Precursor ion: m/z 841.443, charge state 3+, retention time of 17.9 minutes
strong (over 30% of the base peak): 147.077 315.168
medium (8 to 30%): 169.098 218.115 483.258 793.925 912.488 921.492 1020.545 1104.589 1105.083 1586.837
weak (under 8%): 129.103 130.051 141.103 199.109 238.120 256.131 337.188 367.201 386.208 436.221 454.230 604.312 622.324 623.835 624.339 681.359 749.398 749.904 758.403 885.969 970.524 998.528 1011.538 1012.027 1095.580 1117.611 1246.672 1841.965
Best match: KATIKYAHGFEPTAAPSAPTPAPAQ
Estimated confidence: 90%
Modifications: none; Monoisotopic mass: 2521.2965 Da; Share of listed intensity explained: 94%; Backbone bonds with an ion: 11 of 24; Order not shown by the fragments: K1-F10, P12-A14, P16-S17, P19-T20
Fragment ions: 147.08 is y1; 218.12 is y2; 315.17 is y3; 386.21 is y4; 483.26 is y5; 681.36 is y7; 1117.61 is b10; 1246.67 is b11; 623.84 is b11^2; 758.40 is b14^2; 1586.84 is b15; 793.93 is b15^2; 885.97 is b17^2; 1841.97 is b18; 921.49 is b18^2; 1020.55 is b20^2; 1104.59 is b22^2; 130.05 is y1-17; 749.40 is b14-18^2; 912.49 is b18-18^2; 1011.54 is b20-18^2; 1012.03 is b20-17^2; 1095.58 is b22-18^2; 141.10 is internal AP-28; 169.10 is internal AP; 199.11 is internal PT; 238.12 is internal APS-18; 256.13 is internal APS; 337.19 is internal PAPA; 367.20 is internal APTP; 454.23 is internal PSAPT; 624.34 is b11^2 iso1; 749.90 is b14-18^2 iso1; 1105.08 is b22^2 iso1

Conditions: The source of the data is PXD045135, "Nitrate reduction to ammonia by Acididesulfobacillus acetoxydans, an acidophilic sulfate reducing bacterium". organism=Acididesulfobacillus acetoxydans. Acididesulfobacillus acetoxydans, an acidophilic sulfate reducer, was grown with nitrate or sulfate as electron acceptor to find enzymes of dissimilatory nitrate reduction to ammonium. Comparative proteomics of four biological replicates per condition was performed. Recorded for this sample: strain: DSM 29876; material: cells; medium: anoxic basal medium with glycerol and yeast extract; time: mid-exponential phase; treatment: sulfate as electron acceptor (20 mM sulfate). Proteins were proteolysed with trypsin. Fragment spectra were generated by HCD and measured on Orbitrap Exploris 480.